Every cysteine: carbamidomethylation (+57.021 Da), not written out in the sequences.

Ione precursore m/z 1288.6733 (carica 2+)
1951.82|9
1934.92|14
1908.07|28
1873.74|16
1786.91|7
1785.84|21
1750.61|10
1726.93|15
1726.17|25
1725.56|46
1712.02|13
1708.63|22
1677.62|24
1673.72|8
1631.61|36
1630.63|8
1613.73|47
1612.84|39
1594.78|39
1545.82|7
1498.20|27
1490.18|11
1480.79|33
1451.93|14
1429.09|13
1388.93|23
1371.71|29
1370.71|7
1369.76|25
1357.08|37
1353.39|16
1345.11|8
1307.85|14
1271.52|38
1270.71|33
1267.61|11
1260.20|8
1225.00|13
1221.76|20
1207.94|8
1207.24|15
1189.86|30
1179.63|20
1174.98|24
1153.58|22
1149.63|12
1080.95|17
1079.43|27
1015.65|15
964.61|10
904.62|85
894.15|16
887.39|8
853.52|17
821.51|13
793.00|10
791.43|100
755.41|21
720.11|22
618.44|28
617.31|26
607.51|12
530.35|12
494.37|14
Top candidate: LLTAPELILDQW(kyn)FQLSSSGPNSR (40%)
Labelled peaks:
1951.82|9 [?]
1934.92|14 [?]
1908.07|28 [?]
1873.74|16 [?]
1786.91|7 [b_15 M+1]
1785.84|21 [b_15]
1750.61|10 [?]
1726.93|15 [?]
1726.17|25 [?]
1725.56|46 [y_15]
1712.02|13 [?]
1708.63|22 [?]
1677.62|24 [?]
1673.72|8 [?]
1631.61|36 [?]
1630.63|8 [?]
1613.73|47 [y_14 M+1]
1612.84|39 [y_14]
1594.78|39 [?]
1545.82|7 [?]
1498.20|27 [?]
1490.18|11 [?]
1480.79|33 [y_13-NH3]
1451.93|14 [?]
1429.09|13 [?]
1388.93|23 [?]
1371.71|29 [?]
1370.71|7 [y_12 M+1]
1369.76|25 [y_12]
1357.08|37 [?]
1353.39|16 [?]
1345.11|8 [?]
1307.85|14 [?]
1271.52|38 [?]
1270.71|33 [?]
1267.61|11 [?]
1260.20|8 [?]
1225.00|13 [?]
1221.76|20 [?]
1207.94|8 [b_11]
1207.24|15 [?]
1189.86|30 [b_11-H2O]
1179.63|20 [y_11]
1174.98|24 [?]
1153.58|22 [?]
1149.63|12 [?]
1080.95|17 [?]
1079.43|27 [?]
1015.65|15 [y_10-NH3]
964.61|10 [b_9]
904.62|85 [y_9]
894.15|16 [?]
887.39|8 [y_9-NH3]
853.52|17 [?]
821.51|13 [?]
793.00|10 [?]
791.43|100 [y_8]
755.41|21 [?]
720.11|22 [?]
618.44|28 [?]
617.31|26 [y_6]
607.51|12 [b_6-H2O]
530.35|12 [y_5]
494.37|14 [?]

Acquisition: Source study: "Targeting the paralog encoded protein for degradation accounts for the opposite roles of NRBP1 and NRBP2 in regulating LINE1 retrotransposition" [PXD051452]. Derived from Homo sapiens. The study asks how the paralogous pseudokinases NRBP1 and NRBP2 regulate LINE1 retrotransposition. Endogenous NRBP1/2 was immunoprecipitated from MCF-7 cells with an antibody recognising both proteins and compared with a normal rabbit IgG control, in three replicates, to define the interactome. Experimental condition: strain: MCF-7; material: cells; extract: immunoprecipitate, in-gel trypsin digest. Digested with trypsin. Fragment m/z values are accurate only to about 0.5.